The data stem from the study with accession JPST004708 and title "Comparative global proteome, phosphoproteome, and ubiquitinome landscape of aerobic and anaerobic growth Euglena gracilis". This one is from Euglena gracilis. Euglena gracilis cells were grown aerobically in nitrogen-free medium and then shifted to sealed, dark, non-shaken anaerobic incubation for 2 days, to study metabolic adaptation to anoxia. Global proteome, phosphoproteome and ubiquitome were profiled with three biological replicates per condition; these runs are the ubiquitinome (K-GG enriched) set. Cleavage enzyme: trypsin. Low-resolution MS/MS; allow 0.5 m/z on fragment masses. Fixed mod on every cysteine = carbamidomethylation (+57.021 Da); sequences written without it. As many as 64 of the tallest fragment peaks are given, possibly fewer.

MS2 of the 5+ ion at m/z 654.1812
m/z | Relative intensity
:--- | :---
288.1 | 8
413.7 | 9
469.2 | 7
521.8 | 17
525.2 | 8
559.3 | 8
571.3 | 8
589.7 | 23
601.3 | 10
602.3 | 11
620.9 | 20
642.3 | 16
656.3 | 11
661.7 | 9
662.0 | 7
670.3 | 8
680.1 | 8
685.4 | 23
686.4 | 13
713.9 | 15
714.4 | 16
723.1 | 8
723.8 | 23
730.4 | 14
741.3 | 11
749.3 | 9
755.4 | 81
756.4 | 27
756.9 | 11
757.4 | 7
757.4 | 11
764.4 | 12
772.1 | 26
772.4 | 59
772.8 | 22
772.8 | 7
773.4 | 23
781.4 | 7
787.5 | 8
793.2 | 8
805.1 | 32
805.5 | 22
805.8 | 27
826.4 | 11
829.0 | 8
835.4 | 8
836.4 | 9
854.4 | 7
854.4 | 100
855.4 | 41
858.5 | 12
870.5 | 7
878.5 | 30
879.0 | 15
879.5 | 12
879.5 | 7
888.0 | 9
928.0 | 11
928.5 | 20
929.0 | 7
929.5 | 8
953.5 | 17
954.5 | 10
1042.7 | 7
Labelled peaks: 602.3 [y5], 730.4 [y6 +K], 858.5 [y7 +K], 1042.7 [y9 +AI], 571.3 [y10++ +V], 829.0 [y15++], 878.5 [y16++ +V], 928.0 [y17++ +V], 662.0 [y18+++ +K], 772.4 [y21+++ +FLA], 805.1 [y22+++ +V], 755.4 [b8], 854.4 [b9 +V], 953.5 [b10 +V], 870.5 [b17++], 836.4 [b9-H2O], 685.4 [y12++ or y19+++], 855.4 [b9 13C], 954.5 [b10 13C]
Proposed sequence: VIGHGSFGVVFLAKVVETGEVVAIKKVLQDK, 0.99
Calculated mass: 3265.8802 Da | Precursor mass error: -3.2 ppm | Source protein: Protein kinase A (B5THA3) | Residues: 75-105 | Order taken from the database: V1-G8, F11-A13, T18-V21, A23-I24, V27-K31